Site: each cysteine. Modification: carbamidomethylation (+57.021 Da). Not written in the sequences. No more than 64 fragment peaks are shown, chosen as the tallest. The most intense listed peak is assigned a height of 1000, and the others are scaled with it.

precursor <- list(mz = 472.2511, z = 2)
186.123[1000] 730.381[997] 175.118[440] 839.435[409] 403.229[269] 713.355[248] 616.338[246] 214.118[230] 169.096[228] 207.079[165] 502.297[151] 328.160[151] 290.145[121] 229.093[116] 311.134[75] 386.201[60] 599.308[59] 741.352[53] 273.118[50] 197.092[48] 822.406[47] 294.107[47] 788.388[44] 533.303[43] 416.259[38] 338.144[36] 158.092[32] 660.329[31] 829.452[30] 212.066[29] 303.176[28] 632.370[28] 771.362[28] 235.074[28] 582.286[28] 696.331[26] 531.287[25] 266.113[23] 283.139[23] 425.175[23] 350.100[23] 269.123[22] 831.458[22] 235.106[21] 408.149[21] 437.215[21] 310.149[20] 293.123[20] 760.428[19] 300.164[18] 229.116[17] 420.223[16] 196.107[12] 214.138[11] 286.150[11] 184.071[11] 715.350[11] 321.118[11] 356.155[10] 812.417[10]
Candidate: NVNNVLDR
Assignment confidence: 99%
Calculated monoisotopic mass: 942.4883 Da | Mass error: -0.7 ppm | Matched intensity: 73% | Backbone bonds with an ion: 7 of 7 | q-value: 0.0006 | Observed mass: 942.488 Da | Residues the ladder does not order: none
Annotated peaks:
175.118 y1
290.145 y2
403.229 y3
502.297 y4
616.338 y5
730.381 y6
829.452 y7
214.118 b2
328.160 b3
158.092 y1-17
273.118 y2-17
386.201 y3-17
599.308 y5-17
713.355 y6-17
812.417 y7-17
196.107 b2-18
197.092 b2-17
310.149 b3-18
311.134 b3-17
425.175 b4-17
186.123 a2
300.164 a3
229.093 internal-NN
229.116 internal-LD

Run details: Sample conditions: organism: Trichodesmium; material: colonies of mixed morphology; setting: open ocean surface, subtropical Atlantic; extract: SDS protein extract, tryptic digest. The enzyme used for digestion was trypsin. Spectra were acquired on Q Exactive HF.